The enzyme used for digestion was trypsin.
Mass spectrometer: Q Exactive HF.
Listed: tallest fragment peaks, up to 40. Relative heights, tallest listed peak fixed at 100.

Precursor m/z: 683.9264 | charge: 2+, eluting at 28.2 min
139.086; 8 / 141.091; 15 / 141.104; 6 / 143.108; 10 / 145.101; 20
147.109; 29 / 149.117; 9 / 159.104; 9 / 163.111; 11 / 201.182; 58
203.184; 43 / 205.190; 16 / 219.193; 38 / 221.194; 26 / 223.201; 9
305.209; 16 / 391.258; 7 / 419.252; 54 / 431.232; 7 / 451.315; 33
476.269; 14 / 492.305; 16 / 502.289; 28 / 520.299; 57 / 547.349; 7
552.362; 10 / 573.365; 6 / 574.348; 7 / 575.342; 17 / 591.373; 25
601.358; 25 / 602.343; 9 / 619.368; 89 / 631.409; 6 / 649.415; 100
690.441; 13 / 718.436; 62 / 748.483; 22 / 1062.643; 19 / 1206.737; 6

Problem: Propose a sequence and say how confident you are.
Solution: (+304.21)-NTVVPTK(+304.21) (firm, 99%)

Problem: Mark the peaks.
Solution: 649.415 [y3+] | 619.368 [b3+] | 718.436 [b4+] | 520.299 [b2+] | 419.252 [b1+] | 451.315 [y1+] | 502.289 [b2-H2O+] | 601.358 [b3-H2O+] | 591.373 [a3+] | 748.483 [y4+] | 305.209 [intact tag] | 492.305 [a2+] | 690.441 [a4+] | 552.362 [y2+] | 602.343 [b3-NH3+] | 391.258 [a1+] | 631.409 [y3-H2O+]

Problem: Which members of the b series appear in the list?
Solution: b1, b2, b3 and b4.

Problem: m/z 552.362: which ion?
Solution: m/z 552.362 = y2+; the last 2 residues (TK), charge 1+.